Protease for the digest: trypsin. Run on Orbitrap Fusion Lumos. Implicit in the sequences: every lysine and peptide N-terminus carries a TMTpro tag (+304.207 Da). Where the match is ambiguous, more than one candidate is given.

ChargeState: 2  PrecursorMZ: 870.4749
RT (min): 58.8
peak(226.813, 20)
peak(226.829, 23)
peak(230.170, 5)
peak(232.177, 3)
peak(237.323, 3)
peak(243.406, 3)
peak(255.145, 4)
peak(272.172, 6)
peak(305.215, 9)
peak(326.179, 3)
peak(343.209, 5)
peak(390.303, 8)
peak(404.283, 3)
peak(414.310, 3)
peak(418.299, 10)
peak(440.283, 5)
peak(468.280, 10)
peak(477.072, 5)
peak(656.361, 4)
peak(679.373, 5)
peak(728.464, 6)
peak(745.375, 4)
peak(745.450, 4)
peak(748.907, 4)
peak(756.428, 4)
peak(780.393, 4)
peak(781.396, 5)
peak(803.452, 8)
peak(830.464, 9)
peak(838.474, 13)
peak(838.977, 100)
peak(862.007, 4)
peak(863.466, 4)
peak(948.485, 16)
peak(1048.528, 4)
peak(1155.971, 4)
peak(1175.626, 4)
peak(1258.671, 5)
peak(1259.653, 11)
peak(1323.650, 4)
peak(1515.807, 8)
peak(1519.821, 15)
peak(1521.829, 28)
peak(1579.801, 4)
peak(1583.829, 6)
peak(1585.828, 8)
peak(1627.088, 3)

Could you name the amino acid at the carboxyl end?
Arginine, symbol R.

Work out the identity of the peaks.
y2 +PR (272.17), y3 +A (343.21), y7 (780.39), y9 +PA (948.49), y11 +NL (1175.63), b1 +L (418.30), b3 +M[Oxidation]N (679.37), y2-NH3 (255.15), y3-NH3 (326.18), b4-CH4SO (728.46), a1 (390.30), parent-CH4SO 2+ (838.47), cleaved tag (305.22)

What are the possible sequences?
LM[Oxidation]NLPAPNPEAPR [very high]

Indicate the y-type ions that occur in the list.
y2, y3, y7, y9 and y11.

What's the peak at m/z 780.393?
The ion y7 gives the peak at m/z 780.393; it corresponds to the last 7 residues (PNPEAPR), charge 1+.

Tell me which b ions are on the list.
b1 and b3.